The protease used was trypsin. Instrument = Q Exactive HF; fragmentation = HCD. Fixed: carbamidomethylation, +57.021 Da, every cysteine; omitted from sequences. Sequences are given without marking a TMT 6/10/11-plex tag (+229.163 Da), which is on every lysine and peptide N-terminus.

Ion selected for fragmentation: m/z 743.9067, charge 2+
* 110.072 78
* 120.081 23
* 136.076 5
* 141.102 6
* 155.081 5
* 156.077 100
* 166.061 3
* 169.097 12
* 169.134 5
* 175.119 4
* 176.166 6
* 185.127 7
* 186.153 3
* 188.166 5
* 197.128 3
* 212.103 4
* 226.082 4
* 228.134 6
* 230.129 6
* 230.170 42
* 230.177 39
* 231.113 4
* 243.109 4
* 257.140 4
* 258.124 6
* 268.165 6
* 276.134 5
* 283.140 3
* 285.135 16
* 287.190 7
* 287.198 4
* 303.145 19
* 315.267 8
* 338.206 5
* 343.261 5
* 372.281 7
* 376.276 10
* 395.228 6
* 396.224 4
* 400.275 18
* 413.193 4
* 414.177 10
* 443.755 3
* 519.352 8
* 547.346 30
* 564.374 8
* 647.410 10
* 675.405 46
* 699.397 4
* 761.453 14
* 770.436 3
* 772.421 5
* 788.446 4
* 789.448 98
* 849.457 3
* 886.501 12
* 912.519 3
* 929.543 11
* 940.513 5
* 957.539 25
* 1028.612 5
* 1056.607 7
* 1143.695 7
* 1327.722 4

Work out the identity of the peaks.
y1 +H at 156.08, y2 +F at 303.15, b1 +G at 287.19, b2 +L at 400.28, b3 +F at 547.35, b4 +Q at 675.41, b5 +N at 789.45, b6 +P at 886.50, b7 +A at 957.54, b8 +V at 1056.61, y2-H2O at 285.14, y3-H2O at 413.19, y3-NH3 at 414.18, b5-NH3 at 772.42, b7-NH3 at 940.51, a2 at 372.28, a3 at 519.35, a4 at 647.41, a5 at 761.45, a7 at 929.54, a8 at 1028.61, internal-PA-CO at 141.10, internal-PA at 169.10, internal-NP at 212.10, internal-VQ at 228.13, internal-QN at 243.11, internal-PAV at 268.17, internal-FQ at 276.13, internal-NPA at 283.14, internal-PAVQ at 396.22, Imm-H at 110.07, Imm-F at 120.08, tag ion at 230.17

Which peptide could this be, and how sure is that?
GLFQNPAVQFH (0.99)